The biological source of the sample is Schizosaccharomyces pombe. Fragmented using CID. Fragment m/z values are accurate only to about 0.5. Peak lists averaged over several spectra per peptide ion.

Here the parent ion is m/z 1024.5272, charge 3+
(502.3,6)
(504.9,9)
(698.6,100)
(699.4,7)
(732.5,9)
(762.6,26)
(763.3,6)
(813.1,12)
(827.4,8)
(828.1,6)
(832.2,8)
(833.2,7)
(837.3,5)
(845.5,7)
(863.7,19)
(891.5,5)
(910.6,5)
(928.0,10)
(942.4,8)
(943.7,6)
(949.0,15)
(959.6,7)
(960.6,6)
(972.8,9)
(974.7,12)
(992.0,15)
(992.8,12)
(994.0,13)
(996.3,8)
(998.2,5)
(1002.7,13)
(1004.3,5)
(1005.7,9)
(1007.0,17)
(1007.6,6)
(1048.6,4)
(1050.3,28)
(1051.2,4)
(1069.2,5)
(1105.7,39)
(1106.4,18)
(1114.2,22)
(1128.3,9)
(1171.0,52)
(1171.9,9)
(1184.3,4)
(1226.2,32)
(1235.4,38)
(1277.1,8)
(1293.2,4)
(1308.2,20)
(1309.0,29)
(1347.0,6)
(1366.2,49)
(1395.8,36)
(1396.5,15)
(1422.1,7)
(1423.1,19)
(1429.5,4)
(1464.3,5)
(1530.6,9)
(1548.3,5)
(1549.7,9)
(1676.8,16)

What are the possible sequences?
EVIDFQIQDEETTKPPLEQVTEILEK
How sure: confident

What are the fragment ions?
502.3  y4
959.6  y8
1395.8  y12
698.6  y12 2+
762.6  y13 2+
813.1  y14 2+
863.7  y15 2+
928.0  y16 2+
1050.3  y18 2+
1114.2  y19 2+
1308.2  y22 2+
1422.1  y24 2+
845.5  b7
1676.8  b14
827.4  b7-H2O
1429.5  b12-H2O
1530.6  b13-H2O
732.5  y6 or b6
1171.0  y20 2+ or b20 2+

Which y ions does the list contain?
y4, y8, y12, y13, y14, y15, y16, y18, y19, y22 and y24.

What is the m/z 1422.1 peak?
mz=1422.1; ion=y24 2+; description=the last 24 residues (IDFQIQDEETTKPPLEQVTEILEK), charge 2+

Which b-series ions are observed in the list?
b7 and b14.